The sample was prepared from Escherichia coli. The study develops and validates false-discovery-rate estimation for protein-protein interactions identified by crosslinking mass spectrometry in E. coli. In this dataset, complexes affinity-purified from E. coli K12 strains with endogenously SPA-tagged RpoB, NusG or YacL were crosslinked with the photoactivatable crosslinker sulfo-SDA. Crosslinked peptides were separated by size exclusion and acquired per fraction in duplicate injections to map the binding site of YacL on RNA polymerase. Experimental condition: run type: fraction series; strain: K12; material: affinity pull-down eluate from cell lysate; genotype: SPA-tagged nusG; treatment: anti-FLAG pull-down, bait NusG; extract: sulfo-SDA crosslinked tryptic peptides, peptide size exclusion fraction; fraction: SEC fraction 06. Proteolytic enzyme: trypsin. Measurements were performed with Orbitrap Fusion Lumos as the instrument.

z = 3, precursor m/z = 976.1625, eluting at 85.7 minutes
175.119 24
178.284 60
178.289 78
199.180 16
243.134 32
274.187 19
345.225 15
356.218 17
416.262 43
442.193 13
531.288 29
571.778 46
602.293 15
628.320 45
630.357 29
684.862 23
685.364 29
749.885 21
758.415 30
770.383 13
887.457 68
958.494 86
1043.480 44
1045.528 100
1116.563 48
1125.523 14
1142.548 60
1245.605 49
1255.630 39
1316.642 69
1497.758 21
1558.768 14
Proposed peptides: {"QPVYNPATGDVLLEIAEASAEQVDAAVR": 0.98}
Modified residues: none
Calculated mass: 2925.4720 Da
Share of listed intensity explained: 74%
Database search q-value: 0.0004
Organism: Escherichia coli
Peak identities: y1 +R at 175.119; y2 +V at 274.187; y3 +A at 345.225; y4 +A at 416.262; y5 +D at 531.288; y6 +V at 630.357; y7 +Q at 758.415; y8 +E at 887.457; y9 +A at 958.494; y10 +S at 1045.528; y11 +A at 1116.563; y12 +E at 1245.605; y13 +A at 1316.642; y15 +EI at 1558.768; b5 at 602.293; b7 +PA at 770.383; b10 +TGD at 1043.480; b11 +V at 1142.548; b12 +L at 1255.630; b14 +LE at 1497.758; b11-NH3 at 1125.523; internal LE at 243.134; internal LLE at 356.218; internal PATGD at 442.193